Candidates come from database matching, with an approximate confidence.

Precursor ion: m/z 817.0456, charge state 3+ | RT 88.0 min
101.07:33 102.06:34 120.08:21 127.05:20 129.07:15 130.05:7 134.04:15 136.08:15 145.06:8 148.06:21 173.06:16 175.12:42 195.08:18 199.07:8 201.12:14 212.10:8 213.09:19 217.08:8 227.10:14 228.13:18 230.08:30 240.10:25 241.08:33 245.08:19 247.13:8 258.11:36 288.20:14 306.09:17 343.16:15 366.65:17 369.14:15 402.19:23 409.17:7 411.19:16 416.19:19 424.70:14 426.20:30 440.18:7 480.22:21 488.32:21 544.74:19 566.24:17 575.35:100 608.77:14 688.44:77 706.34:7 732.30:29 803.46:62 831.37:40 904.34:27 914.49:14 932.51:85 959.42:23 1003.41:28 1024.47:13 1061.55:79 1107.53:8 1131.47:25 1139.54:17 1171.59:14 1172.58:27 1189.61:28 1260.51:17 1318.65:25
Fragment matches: immonium Q (101.07), immonium E (102.06), a2 (145.06), b2 (173.06), y1 (175.12), internal IS (201.12), internal DP (213.09), internal ED-CO (217.08), internal VQ (228.13), internal QE-H2O (240.10), internal ED (245.08), internal QE (258.11), y2 (288.20), y4 (488.32), b10²⁺ (566.24), y5 (575.35), y6 (688.44), internal PSDRM[Oxidation]E (732.30), y7 (803.46), b8 (904.34), y8-H2O (914.49), y8 (932.51), b9 (1003.41), y9 (1061.55), b10 (1131.47), y10-H2O (1171.59), y10-NH3 (1172.58), y10 (1189.61), b11 (1260.51), y11 (1318.65)
Proposed peptides:
1. GDPSDRM[Oxidation]EVQEQEEDISSLIR (prob. 99%)
Modified residues: oxidation on M7
Precursor error: +3.1 ppm
Bonds covered: 13 of 20
Protein: DNA-dependent protein kinase catalytic subunit (PRKDC, P78527)
Residues whose order the peaks leave open: G1-D2, P3-E8, S18-L19

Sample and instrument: The sample was obtained from Homo sapiens. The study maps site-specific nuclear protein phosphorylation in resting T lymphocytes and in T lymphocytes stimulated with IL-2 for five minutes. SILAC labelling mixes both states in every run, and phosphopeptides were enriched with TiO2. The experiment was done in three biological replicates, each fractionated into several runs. Sample details: material: T lymphocyte nuclei; extract: TiO2 phosphopeptide enrichment; silac mix: resting vs IL-2 stimulated 5 min. Fragmentation was carried out by HCD.